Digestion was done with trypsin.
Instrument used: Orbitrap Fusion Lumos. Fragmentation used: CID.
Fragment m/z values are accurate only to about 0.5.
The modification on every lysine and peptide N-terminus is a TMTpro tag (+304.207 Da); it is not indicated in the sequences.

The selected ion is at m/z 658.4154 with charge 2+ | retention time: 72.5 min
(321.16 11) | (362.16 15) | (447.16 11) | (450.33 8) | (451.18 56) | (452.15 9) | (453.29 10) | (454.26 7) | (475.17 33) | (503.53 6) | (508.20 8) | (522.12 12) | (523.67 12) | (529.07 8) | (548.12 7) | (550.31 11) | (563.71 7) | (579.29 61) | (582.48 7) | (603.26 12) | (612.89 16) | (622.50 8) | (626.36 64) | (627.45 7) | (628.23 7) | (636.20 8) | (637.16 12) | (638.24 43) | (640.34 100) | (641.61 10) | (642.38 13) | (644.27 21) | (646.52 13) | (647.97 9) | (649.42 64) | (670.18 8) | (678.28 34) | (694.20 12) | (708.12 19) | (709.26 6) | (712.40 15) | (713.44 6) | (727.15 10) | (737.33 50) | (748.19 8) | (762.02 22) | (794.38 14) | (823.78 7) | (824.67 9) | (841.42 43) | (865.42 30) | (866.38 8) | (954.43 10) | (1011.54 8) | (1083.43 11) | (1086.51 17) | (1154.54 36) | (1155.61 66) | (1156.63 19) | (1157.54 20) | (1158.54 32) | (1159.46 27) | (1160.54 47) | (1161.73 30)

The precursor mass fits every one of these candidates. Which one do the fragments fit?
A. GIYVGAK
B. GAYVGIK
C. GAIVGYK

A, sequence GIYVGAK. Ion matches (b and y): 12 for A, 4 for B and 4 for C.

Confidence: strong
Peak annotations:
- 649.42: parent-H2O^2
- 579.29: y3
- 451.18: y1
- 737.33: b4
- 841.42: y5
- 638.24: b3
- 678.28: y4
- 475.17: b2
- 865.42: b6
- 362.16: b1
- 794.38: b5
- 522.12: y2
- 447.16: a2
- 954.43: y6
- 452.15: y1 13C
- 866.38: b6 13C